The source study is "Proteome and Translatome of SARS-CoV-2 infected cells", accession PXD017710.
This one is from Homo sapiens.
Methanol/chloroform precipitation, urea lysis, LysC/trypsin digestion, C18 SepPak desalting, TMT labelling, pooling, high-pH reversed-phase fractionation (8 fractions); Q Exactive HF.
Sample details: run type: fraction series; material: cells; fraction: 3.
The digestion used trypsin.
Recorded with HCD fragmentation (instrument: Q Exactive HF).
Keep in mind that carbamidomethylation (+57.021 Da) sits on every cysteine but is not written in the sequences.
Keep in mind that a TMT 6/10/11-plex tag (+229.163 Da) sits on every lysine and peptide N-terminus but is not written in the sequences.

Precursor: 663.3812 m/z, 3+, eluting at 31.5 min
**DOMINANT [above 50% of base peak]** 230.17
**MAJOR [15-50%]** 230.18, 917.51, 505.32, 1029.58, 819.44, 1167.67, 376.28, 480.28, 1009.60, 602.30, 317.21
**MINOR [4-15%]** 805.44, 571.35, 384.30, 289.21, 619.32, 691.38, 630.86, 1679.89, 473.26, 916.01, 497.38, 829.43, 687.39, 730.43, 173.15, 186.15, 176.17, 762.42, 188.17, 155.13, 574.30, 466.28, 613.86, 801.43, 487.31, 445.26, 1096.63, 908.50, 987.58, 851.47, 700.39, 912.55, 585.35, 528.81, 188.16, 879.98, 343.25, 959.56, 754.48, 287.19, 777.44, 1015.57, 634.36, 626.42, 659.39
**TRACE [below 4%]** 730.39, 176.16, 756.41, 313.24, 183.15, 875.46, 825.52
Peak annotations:
* 376.28 = y1 +K
* 505.32 = y2 +E
* 634.36 = y3 +E
* 691.38 = y4 +G
* 762.42 = y5 +A
* 819.44 = y6 +G
* 1029.58 = y8 +PI
* 851.47 = y12(2+)
* 287.19 = b1 +G
* 473.26 = b3 +GE
* 602.30 = b4 +E
* 959.56 = b5 +K
* 480.28 = b5(2+)
* 528.81 = b6(2+) +P
* 585.35 = b7(2+) +I
* 613.86 = b8(2+) +G
* 487.31 = y2-H2O
* 801.43 = y6-H2O
* 445.26 = a3
* 574.30 = a4
* 230.17 = whole tag
Hits: {"GGEEKPIGAGEEK": "99%"}
Modifications: only the fixed ones
Chemical formula: C78[13C]12H149N18[15N]3O28
Error: +1.2 ppm
Cleavages seen: 11 of 12
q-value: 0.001
Protein: Threonine--tRNA ligase 1, cytoplasmic (TARS1, P26639)
Residues: 14-26
Termini: one end was not made by the enzyme